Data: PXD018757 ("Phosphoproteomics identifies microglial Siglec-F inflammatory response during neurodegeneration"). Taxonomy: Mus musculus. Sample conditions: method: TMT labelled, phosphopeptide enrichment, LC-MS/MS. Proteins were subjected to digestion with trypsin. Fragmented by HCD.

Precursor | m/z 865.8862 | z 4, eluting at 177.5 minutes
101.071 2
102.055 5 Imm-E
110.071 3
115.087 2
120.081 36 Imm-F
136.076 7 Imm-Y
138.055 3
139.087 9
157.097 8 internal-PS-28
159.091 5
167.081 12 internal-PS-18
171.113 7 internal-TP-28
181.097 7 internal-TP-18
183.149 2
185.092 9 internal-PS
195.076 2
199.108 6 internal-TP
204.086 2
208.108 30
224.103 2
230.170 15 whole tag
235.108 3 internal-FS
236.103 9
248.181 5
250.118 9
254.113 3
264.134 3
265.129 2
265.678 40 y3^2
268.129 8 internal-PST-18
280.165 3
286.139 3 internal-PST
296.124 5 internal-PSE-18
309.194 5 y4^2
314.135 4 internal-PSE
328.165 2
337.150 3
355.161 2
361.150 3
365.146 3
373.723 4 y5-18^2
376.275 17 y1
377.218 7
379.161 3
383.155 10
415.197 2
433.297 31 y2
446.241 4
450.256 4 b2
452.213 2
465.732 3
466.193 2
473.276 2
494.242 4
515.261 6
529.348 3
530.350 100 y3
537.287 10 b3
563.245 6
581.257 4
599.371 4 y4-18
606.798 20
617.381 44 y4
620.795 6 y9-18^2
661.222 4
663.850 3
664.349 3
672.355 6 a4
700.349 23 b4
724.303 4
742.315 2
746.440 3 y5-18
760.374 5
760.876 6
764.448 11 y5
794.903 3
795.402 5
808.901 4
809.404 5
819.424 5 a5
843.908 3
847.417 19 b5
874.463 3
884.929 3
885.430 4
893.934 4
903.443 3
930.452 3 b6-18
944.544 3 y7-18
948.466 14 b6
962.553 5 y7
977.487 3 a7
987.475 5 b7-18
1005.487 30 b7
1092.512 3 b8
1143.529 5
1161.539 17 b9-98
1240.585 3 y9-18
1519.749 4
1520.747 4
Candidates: {"[TMT6plex]-GYSYFTGSS[Phospho]PPLS[Phospho]PSTPSES[Phospho]PTFSPGK[TMT6plex]": "low, 50%", "[TMT6plex]-GYSYFTGSS[Phospho]PPLS[Phospho]PST[Phospho]PSESPTFSPGK[TMT6plex]": "very low, 20%", "[TMT6plex]-GYSYFTGSS[Phospho]PPLSPSTPS[Phospho]ES[Phospho]PTFSPGK[TMT6plex]": "very low, 10%", "[TMT6plex]-GYSYFTGSS[Phospho]PPLS[Phospho]PS[Phospho]TPSESPTFSPGK[TMT6plex]": "very low, 5%"}
Source protein: Protein bassoon (Bsn, O88737)
Protein's organism: Mus musculus
Observed mass: 3459.516 Da